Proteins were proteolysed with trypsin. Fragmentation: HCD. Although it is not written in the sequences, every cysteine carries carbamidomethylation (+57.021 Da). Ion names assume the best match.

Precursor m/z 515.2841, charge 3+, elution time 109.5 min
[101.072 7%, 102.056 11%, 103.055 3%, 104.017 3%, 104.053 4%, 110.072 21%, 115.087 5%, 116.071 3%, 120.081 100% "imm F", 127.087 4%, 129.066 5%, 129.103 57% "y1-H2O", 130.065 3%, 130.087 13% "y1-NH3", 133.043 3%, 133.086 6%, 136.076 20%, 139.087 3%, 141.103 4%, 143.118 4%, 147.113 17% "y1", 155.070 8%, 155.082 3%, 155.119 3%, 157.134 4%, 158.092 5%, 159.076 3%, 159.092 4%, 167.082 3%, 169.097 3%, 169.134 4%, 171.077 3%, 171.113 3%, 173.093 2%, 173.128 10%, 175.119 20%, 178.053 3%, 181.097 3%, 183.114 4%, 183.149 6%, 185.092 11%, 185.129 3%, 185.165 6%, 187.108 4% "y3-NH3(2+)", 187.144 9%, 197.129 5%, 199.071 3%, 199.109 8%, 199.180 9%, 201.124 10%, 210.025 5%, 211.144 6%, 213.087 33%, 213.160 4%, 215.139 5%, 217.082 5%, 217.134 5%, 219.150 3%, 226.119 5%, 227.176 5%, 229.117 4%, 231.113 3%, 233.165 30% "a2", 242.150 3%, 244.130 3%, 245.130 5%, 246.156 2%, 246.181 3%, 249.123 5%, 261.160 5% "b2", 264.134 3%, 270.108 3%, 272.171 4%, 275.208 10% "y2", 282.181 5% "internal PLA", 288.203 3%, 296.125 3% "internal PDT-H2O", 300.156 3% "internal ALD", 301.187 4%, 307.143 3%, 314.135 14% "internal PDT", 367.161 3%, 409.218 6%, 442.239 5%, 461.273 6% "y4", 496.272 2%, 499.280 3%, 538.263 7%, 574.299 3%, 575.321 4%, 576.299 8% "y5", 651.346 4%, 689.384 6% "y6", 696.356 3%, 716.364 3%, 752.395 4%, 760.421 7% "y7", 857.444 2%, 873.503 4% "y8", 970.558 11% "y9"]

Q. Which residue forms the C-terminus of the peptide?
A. Residue: lysine (K).

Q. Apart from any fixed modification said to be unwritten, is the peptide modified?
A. Yes. On the peptide: deamidation on N12.

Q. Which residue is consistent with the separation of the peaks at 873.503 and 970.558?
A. The distance between the peaks is 97.055, which fits the residue mass of proline (P), 97.053.

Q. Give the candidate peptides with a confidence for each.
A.
* LFPDTPLALDAN(deam)KK (0.99)